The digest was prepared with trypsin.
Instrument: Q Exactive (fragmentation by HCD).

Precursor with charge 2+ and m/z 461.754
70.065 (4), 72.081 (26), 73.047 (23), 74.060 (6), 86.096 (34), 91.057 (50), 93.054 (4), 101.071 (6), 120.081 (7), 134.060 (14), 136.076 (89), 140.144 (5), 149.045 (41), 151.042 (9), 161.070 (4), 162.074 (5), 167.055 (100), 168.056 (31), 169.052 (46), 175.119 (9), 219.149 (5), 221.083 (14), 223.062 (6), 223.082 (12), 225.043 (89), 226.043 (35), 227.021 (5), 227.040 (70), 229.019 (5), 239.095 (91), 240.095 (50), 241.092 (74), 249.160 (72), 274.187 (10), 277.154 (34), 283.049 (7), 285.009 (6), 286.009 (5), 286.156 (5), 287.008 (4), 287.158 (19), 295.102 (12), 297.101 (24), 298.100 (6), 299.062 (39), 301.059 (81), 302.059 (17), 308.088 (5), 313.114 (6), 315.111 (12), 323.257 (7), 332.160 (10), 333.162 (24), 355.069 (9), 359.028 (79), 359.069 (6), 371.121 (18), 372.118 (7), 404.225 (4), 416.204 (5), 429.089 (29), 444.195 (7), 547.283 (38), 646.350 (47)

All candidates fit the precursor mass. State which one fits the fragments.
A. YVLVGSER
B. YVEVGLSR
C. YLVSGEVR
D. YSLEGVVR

C = YLVSGEVR.

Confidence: fairly high, 90%
Ion assignments: 72.081 = immonium V, 86.096 = immonium L/I, 136.076 = immonium Y, 175.119 = y1, 249.160 = a2, 274.187 = y2, 277.154 = b2, 547.283 = y5, 646.350 = y6